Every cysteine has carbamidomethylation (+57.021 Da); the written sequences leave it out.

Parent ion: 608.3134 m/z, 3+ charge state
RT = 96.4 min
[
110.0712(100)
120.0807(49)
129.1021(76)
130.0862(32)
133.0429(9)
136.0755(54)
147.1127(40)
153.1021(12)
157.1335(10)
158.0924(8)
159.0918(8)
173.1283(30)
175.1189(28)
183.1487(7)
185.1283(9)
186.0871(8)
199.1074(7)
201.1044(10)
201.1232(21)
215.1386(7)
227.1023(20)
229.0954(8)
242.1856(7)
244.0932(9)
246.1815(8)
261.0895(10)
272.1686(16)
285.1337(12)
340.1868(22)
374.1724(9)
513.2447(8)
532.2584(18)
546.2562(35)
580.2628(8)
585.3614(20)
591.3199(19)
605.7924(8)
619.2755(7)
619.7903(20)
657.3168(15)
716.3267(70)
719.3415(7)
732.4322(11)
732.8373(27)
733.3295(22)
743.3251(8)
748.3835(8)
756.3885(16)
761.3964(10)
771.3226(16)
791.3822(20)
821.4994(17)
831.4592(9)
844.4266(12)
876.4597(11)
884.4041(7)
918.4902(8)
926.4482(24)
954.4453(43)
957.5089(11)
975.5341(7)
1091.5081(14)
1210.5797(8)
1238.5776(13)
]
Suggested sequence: VREWYGYHFPELVK (firm)
Molecular formula: C89H123N21O21 | Calculated monoisotopic mass: 1821.9202 Da | Intensity explained: 56% | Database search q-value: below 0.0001 | Protein match: Nucleolar protein 56 (Nop56, Q9D6Z1)
Assigned peaks:
  147.1127 y1
  246.1815 y2
  585.3614 y5
  732.4322 y6
  791.3822 b6
  954.4453 b7
  1091.5081 b8
  546.2562 b8++
  1238.5776 b9
  619.7903 b9++
  732.8373 b11++
  129.1021 y1-H2O
  130.0862 y1-NH3
  120.0807 b2-NH3++
  926.4482 a7
  1210.5797 a9
  199.1074 int PE-CO
  227.1023 int PE
  285.1337 int HF
  340.1868 int PEL
  374.1724 int FPE
  110.0712 Imm-H
  136.0755 Imm-Y
  159.0918 Imm-W

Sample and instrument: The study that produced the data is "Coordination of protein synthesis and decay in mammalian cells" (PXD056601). Species sampled: Mus musculus. Peptides were produced with trypsin as the protease. MS/MS on Orbitrap Exploris 480, fragmentation by HCD.